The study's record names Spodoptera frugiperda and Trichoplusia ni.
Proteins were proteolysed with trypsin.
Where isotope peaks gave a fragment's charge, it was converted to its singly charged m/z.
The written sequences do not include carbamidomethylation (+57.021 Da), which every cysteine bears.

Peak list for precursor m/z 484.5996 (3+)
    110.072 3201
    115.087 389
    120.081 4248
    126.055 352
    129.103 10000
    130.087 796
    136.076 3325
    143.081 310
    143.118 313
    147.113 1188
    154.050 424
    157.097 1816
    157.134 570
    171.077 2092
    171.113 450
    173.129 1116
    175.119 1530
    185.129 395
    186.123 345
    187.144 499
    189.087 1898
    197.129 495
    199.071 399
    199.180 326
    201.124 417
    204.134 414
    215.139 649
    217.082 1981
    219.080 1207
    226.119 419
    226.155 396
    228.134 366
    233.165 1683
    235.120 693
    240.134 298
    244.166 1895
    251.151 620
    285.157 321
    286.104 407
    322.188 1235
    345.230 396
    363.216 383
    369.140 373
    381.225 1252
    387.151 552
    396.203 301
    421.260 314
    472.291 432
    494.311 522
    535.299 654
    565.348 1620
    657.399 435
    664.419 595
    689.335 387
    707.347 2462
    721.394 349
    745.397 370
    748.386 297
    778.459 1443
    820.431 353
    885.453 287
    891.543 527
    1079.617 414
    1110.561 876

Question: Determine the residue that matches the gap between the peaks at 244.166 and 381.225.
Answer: Taking the difference yields 137.059, in agreement with histidine (H), residue mass 137.059.

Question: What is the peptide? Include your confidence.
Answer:
1. GVSESTLNVALHPK (99%)

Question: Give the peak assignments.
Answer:
- imm. H, 110.072
- a2, 129.103
- y1-NH3, 130.087
- y1, 147.113
- b2, 157.097
- b3-H2O, 226.119
- y2-H2O, 226.155
- y2, 244.166
- int NVA, 285.157
- int ALH, 322.188
- y3-H2O, 363.216
- y3, 381.225
- int VALH, 421.260
- y4, 494.311
- y5, 565.348
- y6, 664.419
- y7, 778.459
- y8, 891.543
- y10, 1079.617

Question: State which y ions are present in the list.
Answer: y1, y2, y3, y4, y5, y6, y7, y8 and y10.

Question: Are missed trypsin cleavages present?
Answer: None.

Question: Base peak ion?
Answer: At m/z 129.103: a2, corresponding to the first 2 residues (GV), charge 1+, minus CO.